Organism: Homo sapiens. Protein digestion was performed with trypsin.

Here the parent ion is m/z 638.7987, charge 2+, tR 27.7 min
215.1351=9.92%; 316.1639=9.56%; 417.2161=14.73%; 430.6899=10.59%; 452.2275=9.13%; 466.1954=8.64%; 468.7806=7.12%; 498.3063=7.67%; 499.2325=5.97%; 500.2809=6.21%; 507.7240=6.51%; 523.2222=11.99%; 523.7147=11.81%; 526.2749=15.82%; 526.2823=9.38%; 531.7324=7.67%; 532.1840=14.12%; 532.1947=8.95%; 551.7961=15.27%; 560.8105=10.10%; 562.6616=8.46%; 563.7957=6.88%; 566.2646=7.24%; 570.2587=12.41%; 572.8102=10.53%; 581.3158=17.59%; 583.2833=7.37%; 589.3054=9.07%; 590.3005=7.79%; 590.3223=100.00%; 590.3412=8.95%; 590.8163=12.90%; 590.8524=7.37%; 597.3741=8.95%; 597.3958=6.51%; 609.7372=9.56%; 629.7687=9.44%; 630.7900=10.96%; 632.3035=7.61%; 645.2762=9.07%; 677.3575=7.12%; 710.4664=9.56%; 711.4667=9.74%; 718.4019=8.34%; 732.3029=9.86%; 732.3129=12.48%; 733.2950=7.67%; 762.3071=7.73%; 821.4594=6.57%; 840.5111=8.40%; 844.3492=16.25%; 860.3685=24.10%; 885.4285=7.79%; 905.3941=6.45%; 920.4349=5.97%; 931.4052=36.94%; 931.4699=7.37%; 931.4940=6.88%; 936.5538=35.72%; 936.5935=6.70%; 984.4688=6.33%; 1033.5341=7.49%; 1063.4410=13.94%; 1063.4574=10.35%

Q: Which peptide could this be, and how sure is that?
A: TLMAQSIY[Phospho]GGR (confidence 0.90)

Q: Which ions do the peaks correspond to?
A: b2 215.1351; b4 417.2161; y7^2 430.6899; y9-17^2 523.2222; y9^2 531.7324; y4 532.1947; b6 632.3035; y5 645.2762; y6 732.3029; y7 860.3685; y8 931.4052

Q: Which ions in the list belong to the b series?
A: b2, b4 and b6.

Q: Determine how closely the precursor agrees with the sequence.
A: By calculation the m/z is 638.7914, which means an error of +11.4 ppm.

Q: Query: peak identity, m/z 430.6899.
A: m/z 430.6899 = y7^2; the last 7 residues (QSIYGGR), charge 2+.